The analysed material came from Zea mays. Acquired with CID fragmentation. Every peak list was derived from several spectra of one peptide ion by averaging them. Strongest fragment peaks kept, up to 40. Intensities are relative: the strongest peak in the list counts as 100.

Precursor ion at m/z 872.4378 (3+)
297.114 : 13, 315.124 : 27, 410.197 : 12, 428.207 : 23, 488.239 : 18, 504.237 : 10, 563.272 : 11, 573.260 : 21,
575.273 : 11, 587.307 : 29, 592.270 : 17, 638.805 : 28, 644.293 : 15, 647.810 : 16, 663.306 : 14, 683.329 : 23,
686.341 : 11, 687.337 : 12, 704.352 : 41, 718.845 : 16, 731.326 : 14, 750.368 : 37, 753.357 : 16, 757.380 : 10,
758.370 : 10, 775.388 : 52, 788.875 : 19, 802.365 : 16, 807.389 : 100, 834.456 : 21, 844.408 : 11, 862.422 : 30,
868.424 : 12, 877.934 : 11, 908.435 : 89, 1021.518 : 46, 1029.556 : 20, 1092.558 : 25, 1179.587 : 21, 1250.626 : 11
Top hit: EGQIYLASPYTAAASALTGYVTDPR [0.99]
Mods: none
Molecular formula: C117H179N29O39
Calculated mass: 2614.2915 Da
Intensity explained: 70%
Bonds covered: 14 of 24
Labelled peaks: 297.114 = b3-H2O, 315.124 = b3, 410.197 = b4-H2O, 428.207 = b4, 488.239 = y4, 504.237 = int. PYTAA, 573.260 = b5-H2O, 575.273 = int. PYTAAA, 587.307 = y5, 686.341 = b6-H2O, 704.352 = b6, 750.368 = y6, 757.380 = b7-H2O, 775.388 = b7, 807.389 = y7, 844.408 = b8-H2O, 862.422 = b8, 868.424 = y17-H2O^2, 908.435 = y8, 1021.518 = y9, 1092.558 = y10, 1179.587 = y11, 1250.626 = y12